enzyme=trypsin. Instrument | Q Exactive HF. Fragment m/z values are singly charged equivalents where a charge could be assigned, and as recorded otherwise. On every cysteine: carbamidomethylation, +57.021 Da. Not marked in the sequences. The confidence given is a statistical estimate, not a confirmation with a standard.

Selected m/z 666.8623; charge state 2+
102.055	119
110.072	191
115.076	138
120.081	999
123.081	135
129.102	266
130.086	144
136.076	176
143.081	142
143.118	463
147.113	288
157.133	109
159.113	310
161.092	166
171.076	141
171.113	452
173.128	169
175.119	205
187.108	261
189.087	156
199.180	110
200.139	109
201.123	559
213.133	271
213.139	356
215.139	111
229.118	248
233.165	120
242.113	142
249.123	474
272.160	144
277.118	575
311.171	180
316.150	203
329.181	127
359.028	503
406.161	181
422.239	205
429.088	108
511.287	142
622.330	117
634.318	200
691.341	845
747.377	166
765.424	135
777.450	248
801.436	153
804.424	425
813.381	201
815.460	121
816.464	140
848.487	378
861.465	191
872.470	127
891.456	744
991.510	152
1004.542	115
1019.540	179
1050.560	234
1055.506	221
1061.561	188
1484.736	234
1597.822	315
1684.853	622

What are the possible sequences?
GLTGLSIGPDFQK
Match confidence: very strong

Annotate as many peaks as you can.
* 120.08 = F immonium
* 129.10 = y1-H2O
* 130.09 = y1-NH3
* 143.12 = a2
* 147.11 = y1
* 171.11 = b2
* 272.16 = b3
* 311.17 = b4-H2O
* 329.18 = b4
* 422.24 = y3
* 511.29 = b6-H2O
* 634.32 = y5
* 691.34 = y6
* 804.42 = y7
* 891.46 = y8
* 1004.54 = y9
* 1061.56 = y10

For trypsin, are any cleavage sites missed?
The peptide contains none.

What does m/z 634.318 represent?
m/z 634.318 is labelled y5, which refers to the last 5 residues (PDFQK), charge 1+.